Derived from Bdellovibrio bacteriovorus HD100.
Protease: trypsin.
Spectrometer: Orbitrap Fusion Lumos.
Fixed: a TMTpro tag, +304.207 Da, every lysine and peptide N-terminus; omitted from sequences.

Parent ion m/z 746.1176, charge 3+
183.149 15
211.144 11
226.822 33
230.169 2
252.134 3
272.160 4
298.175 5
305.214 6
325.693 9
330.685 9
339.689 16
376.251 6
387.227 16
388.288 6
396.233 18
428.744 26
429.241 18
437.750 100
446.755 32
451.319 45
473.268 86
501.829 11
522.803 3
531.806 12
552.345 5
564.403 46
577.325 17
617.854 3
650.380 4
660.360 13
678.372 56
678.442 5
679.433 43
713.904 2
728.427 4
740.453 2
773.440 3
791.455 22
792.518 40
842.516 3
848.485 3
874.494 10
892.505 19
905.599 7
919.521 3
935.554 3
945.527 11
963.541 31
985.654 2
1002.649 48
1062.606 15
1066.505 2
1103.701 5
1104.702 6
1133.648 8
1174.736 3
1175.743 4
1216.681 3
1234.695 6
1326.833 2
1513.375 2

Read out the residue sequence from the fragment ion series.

Precursor: m/z 746.1176; charge: 3+; neutral mass: 2235.331 Da.

y ions, from the C-terminus, starting at water plus a proton (19.018):
y1 451.319: +432.301 = K(+304.21)
y2 564.403: +113.084 = L/I
y3 679.433: +115.030 = D
y4 792.518: +113.085 = L/I
y5 905.599: +113.081 = L/I
y6 1002.649: +97.050 = P
y7 1103.701: +101.052 = T
y8 1174.736: +71.035 = A
Delta (MH+ - last y): 1061.60 = a gap, left open

The b series goes from the N-terminus, and its starting value is a proton (1.007):
b1 376.251: +375.244 = A with the terminal +304.21
b3 577.325: +201.074 = possibly N + S (order not shown)
b4 678.372: +101.047 = T
b5 791.455: +113.083 = L/I
b6 892.505: +101.050 = T
b7 963.541: +71.036 = A
b8 1062.606: +99.065 = V
b9 1133.648: +71.042 = A
b10 1234.695: +101.047 = T

The steps fix A[201.074]TLTAVATPLLDLK, where a mass stands for residues that they leave open. Each L may be isoleucine.

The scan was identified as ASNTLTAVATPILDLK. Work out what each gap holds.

Gap 201.074 -> SN (201.075)
The peptide's calculated mass is 2235.334 Da.

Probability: 0.99
Fragment matches: {"b4": 678.372, "y6": 1002.649, "y2": 564.403, "y1": 451.319, "y3": 679.433, "y4": 792.518, "b7": 963.541, "b5": 791.455, "b6": 892.505, "b3": 577.325, "b8": 1062.606, "PI-CO internal": 183.149, "b4-H2O": 660.360, "PI internal": 211.144, "b7-H2O": 945.527, "y6^2+": 501.829, "b6-H2O": 874.494, "b9": 1133.648, "y5": 905.599, "b1": 376.251, "b10": 1234.695, "intact tag": 305.214, "y7 13C": 1104.702, "y7": 1103.701, "y8 13C": 1175.743, "a4": 650.380, "TAV internal": 272.160, "y8": 1174.736, "b10-H2O": 1216.681, "b5-H2O": 773.440, "y10-H2O": 1326.833}